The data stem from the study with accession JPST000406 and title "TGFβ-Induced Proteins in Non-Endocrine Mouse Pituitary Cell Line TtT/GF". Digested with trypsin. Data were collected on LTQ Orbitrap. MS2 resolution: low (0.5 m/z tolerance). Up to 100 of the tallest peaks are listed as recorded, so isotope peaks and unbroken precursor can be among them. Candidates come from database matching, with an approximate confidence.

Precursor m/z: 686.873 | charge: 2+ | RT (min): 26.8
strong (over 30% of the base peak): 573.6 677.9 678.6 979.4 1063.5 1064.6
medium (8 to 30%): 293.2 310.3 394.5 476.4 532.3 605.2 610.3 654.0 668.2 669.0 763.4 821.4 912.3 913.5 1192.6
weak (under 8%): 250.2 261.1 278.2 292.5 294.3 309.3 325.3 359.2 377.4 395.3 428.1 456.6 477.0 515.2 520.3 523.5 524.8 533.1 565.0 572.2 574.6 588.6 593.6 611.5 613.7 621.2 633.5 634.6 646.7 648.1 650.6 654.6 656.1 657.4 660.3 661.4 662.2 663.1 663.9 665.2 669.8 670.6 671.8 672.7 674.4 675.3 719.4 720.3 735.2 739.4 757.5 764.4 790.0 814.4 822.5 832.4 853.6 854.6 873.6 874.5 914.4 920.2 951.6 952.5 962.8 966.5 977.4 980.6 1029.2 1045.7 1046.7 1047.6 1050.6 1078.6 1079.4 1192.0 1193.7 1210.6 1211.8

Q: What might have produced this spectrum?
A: FR[Label:13C(6)]PLNESEVNR[Label:13C(6)] - secure, 99%

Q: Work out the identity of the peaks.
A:
  1063.5 y9
  1064.6 y9 M+1
  979.4 b8
  677.9 precursor-H2O(2+)
  610.3 y5
  310.3 b2
  293.2 b2-NH3
  763.4 b6
  394.5 y3
  1192.6 b10
  532.3 y9(2+)
  1078.6 b9
  980.6 b8 M+1
  1193.7 b10 M+1
  764.4 b6 M+1
  611.5 y5 M+1
  951.6 a8
  739.4 y6
  966.5 y8
  1050.6 a9
  1079.4 b9 M+1
  395.3 y3 M+1
  520.3 b4

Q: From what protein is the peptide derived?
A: Kinesin-1 heavy chain (Kif5b, Q61768), residues 15 to 25.

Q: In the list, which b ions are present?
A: b2, b4, b6, b8, b9 and b10.

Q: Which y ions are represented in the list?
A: y3, y5, y6, y8 and y9.